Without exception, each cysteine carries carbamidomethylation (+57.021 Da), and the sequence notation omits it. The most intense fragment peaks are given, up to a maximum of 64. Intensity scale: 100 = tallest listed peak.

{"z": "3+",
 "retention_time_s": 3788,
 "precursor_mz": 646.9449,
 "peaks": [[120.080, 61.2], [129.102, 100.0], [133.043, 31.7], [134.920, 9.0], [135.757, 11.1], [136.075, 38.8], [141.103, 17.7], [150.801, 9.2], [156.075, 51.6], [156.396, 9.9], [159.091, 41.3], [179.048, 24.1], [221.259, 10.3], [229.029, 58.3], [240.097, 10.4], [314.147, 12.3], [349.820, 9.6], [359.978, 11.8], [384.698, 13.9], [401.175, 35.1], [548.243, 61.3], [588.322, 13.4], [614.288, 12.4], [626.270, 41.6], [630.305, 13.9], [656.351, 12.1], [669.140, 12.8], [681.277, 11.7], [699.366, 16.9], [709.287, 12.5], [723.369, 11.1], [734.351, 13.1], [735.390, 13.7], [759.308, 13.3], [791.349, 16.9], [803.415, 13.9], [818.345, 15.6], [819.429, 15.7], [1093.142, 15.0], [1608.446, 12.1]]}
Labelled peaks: {"y1 +H": 156.075, "y3 +GT": 314.147, "y4 +S": 401.175, "y5 +F": 548.243, "y7 +GW": 791.349, "b6": 699.366, "Imm-F": 120.080, "Imm-C(cam)": 133.043, "Imm-W": 159.091}
First choice: KVDIDQCSSDGWFSGTH (confidence 0.90)
Elemental formula: C82H119N23O30S
Precursor mass error: -4.4 ppm
Intensity explained: 36%
Bond coverage: 6 of 16
Protein: Metabotropic glycine receptor (GPR158, Q5T848)
Protein positions: 312-328
Taxon: Homo sapiens
Measured neutral mass: 1937.813 Da

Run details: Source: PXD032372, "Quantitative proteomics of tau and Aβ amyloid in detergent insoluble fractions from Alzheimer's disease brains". Species sampled: Homo sapiens. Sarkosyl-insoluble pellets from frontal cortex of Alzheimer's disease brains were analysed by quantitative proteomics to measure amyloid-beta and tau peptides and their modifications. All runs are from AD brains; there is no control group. Sample conditions: material: frontal cortex; clinical group: Alzheimer's disease. Proteins were subjected to digestion with Lys-N. Instrument: Orbitrap Eclipse, HCD.